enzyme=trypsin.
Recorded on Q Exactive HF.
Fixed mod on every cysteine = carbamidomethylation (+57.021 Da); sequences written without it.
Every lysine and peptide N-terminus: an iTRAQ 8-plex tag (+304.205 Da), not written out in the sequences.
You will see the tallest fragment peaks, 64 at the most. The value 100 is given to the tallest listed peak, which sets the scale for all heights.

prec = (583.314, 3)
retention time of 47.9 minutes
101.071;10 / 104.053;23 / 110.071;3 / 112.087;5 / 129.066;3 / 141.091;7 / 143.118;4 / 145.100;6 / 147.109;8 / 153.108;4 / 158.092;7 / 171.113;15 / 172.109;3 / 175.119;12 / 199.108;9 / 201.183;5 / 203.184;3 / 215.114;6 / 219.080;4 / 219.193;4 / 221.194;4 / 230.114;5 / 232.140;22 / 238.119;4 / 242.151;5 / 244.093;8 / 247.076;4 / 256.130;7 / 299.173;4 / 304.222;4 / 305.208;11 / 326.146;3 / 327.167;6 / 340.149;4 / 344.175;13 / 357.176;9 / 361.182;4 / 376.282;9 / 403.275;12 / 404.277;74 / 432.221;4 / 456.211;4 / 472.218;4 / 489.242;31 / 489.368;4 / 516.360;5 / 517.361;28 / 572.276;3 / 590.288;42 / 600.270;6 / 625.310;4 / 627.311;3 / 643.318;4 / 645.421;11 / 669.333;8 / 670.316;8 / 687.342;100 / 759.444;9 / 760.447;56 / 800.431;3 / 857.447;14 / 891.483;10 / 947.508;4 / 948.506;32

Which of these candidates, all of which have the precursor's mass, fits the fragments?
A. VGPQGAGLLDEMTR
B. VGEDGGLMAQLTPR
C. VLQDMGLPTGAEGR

Candidate C: VLQDMGLPTGAEGR. For the b and y ions, the match counts are 3 for A, 2 for B and 16 for C.

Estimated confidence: confident
Matched peaks: imm. Q = 101.07, imm. M = 104.05, imm. R-NH3 = 112.09, int(GA) = 129.07, int(GL-CO) = 143.12, y1-NH3 = 158.09, int(GL) = 171.11, y1 = 175.12, int(PT) = 199.11, y2-NH3 = 215.11, int(DM-CO) = 219.08, int(TGA) = 230.11, y2 = 232.14, int(PTG-H2O) = 238.12, int(LQ) = 242.15, int(QD) = 244.09, int(DM) = 247.08, int(PTG) = 256.13, int(PTGA) = 327.17, y7(2+) = 344.18, int(LQD) = 357.18, y3 = 361.18, a1 = 376.28, b1 = 404.28, y4 = 432.22, int(PTGAE) = 456.21, y5-NH3 = 472.22, y5 = 489.24, a2 = 489.37, b2 = 517.36, y6-H2O = 572.28, y6 = 590.29, b3 = 645.42, y7-H2O = 669.33, y7-NH3 = 670.32, y7 = 687.34, b4 = 760.45, y8 = 800.43, y9 = 857.45, b5 = 891.48, b6 = 948.51